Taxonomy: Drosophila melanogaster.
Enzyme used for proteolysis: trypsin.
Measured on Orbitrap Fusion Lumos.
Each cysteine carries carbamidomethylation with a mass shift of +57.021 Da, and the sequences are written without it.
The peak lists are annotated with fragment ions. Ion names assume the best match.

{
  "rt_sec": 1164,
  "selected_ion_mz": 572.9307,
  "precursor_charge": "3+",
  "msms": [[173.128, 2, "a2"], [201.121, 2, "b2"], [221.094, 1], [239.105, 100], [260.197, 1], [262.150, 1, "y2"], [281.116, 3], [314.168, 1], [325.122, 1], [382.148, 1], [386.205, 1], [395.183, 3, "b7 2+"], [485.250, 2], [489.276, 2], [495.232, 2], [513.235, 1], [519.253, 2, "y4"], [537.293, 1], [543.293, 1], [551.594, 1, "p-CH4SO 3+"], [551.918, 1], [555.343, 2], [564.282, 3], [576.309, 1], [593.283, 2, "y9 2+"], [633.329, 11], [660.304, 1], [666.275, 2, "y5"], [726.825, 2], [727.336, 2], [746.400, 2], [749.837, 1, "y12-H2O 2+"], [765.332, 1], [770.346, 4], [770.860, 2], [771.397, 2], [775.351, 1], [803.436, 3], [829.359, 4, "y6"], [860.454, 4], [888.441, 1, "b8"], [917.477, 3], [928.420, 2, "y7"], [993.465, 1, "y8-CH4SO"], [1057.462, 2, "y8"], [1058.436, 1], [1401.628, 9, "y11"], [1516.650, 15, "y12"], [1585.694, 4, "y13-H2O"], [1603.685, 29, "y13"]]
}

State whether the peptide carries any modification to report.
Yes, it has oxidation on M10.

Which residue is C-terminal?
Arginine, symbol R.

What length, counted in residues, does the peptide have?
Length: 14 residues.

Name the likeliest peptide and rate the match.
LSDSEKEVYM[+15.9949]QESR, probability 99%

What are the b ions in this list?
b2, b7 and b8.

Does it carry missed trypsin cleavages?
1, namely after K6.